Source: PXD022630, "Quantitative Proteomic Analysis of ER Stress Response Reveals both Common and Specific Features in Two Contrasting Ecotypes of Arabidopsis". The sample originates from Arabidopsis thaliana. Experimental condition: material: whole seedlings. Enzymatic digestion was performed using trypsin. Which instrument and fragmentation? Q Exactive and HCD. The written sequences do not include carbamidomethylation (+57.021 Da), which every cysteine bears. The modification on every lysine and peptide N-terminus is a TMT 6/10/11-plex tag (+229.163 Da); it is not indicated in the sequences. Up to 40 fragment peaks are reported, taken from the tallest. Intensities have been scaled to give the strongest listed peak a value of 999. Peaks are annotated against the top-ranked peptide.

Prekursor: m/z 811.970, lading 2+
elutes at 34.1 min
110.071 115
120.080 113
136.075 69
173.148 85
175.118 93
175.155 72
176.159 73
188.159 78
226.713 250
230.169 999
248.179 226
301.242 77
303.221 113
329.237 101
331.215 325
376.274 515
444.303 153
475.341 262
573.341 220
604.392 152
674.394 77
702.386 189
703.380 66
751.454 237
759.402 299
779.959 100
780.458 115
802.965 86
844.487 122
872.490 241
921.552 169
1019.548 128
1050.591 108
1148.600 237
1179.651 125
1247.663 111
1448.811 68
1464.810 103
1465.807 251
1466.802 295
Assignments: 120.080 -> immonium F, 230.169 -> intact tag, 303.221 -> a1, 331.215 -> b1, 376.274 -> y1, 444.303 -> b2, 475.341 -> y2, 573.341 -> b3, 604.392 -> y3, 674.394 -> a4, 702.386 -> b4, 703.380 -> b4 iso1, 751.454 -> y4, 759.402 -> b5, 802.965 -> p-H2O++, 844.487 -> a6, 872.490 -> b6, 921.552 -> y6, 1019.548 -> b7, 1050.591 -> y7, 1148.600 -> b8, 1179.651 -> y8, 1247.663 -> b9
Candidates: {"TIEEGIFEVK": "almost certain, 99%"}
Modified residues: only the fixed ones; Formula: C69[13C]8H125N13[15N]2O22; Backbone bonds with an ion: 9 of 9; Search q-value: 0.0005; Stretches of unproven order: none